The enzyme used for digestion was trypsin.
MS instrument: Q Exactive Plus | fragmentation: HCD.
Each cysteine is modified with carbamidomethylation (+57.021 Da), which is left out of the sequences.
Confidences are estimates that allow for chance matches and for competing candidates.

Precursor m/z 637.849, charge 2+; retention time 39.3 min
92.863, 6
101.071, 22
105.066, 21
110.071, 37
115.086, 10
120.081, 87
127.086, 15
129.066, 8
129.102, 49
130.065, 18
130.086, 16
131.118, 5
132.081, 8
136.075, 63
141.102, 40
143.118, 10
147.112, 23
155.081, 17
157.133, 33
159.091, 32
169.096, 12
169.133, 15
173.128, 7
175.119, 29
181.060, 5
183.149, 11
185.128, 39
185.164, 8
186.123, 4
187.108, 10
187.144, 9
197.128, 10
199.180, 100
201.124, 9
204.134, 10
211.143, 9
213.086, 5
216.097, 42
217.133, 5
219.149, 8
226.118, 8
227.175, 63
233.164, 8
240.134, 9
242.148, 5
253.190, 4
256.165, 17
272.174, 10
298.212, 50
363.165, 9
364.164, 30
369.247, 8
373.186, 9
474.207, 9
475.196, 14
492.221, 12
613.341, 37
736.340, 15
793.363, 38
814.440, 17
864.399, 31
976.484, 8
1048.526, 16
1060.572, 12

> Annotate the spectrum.
y1 +K = 147.112; y2 +G = 204.134; y3 +C = 364.164; y4 +Q = 492.221; y6 +PF = 736.340; y7 +G = 793.363; y8 +A = 864.399; y10 +AL = 1048.526; b2 +LI = 227.175; b3 +A = 298.212; y1-18 = 129.102; y1-17 = 130.086; y2-18 = 186.123; y2-17 = 187.108; y4-18 = 474.207; y4-17 = 475.196; a2 = 199.180; int. AGP = 226.118; int. LAG = 242.148; int. ALA = 256.165; int. IALA = 369.247; int. PFQ = 373.186; Imm-Q = 101.071; Imm-F = 120.081

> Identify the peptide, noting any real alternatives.
LIALAGPFQCGK [0.99]

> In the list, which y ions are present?
y1, y2, y3, y4, y6, y7, y8 and y10.

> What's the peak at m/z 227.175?
The peak at m/z 227.175 is the ion b2, which here means the first 2 residues (LI), charge 1+.

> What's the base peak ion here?
The ion at m/z 199.180 is a2, corresponding to the first 2 residues (LI), charge 1+, minus CO.

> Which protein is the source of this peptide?
Elongation factor G (F7D13_04020, A0ABX6EEM7, Methylocystis rosea), residues 25 to 36; it is shared, with other genes numbering 1.